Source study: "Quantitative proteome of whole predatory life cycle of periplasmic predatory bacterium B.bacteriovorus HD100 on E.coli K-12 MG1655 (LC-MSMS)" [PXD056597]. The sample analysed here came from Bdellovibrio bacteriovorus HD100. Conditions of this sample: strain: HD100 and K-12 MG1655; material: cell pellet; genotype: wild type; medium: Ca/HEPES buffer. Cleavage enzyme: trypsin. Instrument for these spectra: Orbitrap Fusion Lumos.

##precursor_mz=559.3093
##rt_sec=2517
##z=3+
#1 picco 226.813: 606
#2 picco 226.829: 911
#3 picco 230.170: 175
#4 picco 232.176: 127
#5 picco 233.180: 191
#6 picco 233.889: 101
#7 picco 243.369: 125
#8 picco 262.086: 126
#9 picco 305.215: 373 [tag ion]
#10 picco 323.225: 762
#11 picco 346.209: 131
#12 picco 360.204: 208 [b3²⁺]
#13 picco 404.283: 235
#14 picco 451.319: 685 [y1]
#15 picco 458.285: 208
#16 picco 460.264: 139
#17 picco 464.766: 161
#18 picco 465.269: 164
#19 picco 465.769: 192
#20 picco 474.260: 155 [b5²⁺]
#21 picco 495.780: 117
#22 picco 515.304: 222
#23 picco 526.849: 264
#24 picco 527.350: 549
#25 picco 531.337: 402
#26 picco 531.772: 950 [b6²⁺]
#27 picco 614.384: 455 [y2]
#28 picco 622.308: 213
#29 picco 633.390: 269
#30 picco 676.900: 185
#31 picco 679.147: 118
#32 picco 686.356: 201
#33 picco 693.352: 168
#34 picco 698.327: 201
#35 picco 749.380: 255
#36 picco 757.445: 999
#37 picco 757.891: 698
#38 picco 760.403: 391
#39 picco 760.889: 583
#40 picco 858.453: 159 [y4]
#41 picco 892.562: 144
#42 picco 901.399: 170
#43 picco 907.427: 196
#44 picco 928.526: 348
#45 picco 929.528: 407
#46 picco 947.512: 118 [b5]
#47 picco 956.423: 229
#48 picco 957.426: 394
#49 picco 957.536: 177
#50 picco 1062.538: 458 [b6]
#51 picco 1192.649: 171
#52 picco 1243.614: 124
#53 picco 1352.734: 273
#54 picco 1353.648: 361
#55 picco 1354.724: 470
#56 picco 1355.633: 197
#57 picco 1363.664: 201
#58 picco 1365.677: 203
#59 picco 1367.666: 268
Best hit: [TMTpro]-REEVEDYK[TMTpro]
Est. probability: 0.98
Theoretical neutral mass: 1674.9074 Da | Precursor mass error: -0.8 ppm | Cleavages seen: 5 of 7 | From protein: Peptide chain release factor 3 (prfC, Q6ML87) | Location: 198-205 | Order not shown by the fragments: R1-E3